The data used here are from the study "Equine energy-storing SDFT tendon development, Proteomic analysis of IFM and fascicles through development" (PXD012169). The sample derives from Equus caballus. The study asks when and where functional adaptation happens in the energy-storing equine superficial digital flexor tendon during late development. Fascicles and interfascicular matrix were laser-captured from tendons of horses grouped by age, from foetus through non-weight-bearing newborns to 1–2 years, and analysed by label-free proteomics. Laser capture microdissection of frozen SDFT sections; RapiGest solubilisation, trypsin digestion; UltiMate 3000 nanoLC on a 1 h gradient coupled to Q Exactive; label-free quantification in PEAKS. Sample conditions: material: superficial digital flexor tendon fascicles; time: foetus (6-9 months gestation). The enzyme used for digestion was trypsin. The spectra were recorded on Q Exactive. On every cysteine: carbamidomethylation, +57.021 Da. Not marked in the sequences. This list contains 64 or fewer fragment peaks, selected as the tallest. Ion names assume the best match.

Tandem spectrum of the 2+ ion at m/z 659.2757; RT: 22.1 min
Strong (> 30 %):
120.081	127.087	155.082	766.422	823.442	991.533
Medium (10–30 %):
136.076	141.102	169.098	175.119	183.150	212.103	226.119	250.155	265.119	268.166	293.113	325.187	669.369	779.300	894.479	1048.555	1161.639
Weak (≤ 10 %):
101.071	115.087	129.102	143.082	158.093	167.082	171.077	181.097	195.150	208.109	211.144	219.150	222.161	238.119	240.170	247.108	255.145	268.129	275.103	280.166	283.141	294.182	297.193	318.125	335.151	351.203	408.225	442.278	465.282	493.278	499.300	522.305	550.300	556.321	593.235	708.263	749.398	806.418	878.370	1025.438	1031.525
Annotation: imm. F (120.081) | imm. Y (136.076) | y1-NH3 (158.093) | y1 (175.119) | a2 (265.119) | b2-H2O (275.103) | b2 (293.113) | y2-NH3 (318.125) | y2 (335.151) | y4 (593.235) | y5 (708.263) | y6 (779.300) | y7 (878.370) | y8 (1025.438)
Leading candidate: EYFVADEECR (99%)
Modified residues: only the fixed ones
Matched intensity: 21%
Protein match: procollagen-proline 3-dioxygenase (P3H1, F6UX29)
Position in protein: 234-243
Species: Equus caballus
Neutral mass: 1316.537 Da